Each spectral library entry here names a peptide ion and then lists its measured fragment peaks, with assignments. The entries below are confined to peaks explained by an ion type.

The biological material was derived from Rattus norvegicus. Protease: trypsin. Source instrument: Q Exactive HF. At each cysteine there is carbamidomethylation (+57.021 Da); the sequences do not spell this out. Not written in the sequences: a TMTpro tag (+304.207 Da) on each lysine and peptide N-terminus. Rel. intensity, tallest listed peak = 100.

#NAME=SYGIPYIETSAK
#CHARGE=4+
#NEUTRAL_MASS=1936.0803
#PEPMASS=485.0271
                    idx                m/z (Th)  Relative intensity [%]                     ion
===============================================================================================
                      1                 136.076                      19              immonium Y
                      2                 159.076                       3             internal SA
                      3                 233.128                      45          internal PY-CO
                      4                 243.134                       4             internal IE
                      5                 249.160                       6          internal YI-CO
                      6                 261.123                      54             internal PY
                      7                 277.152                       3             internal YI
                      8                 305.214                       9              intact tag
                      9                 374.207                      15            internal IPY
                     10                 451.320                      73                      y1
                     11                 503.250                      11           internal PYIE
                     12                 522.357                      40                      y2
                     13                 527.315                      34                      a2
                     14                 555.310                      43                      b2
                     15                 584.337                      12                      a3
                     16                 609.389                      26                      y3
                     17                 612.331                     100                      b3
                     18                 697.421                      25                      a4
                     19                 710.437                      22                      y4
                     20                 725.416                      22                      b4
                     21                 821.469                       7                  y5-H2O
                     22                 839.480                      19                      y5
                     23                 934.552                       4                  y6-H2O
                     24                 952.564                      10                      y6
                     25                 957.537                       5                      a6
                     26                 985.531                       4                      b6
Confidence in the match: very high, 99%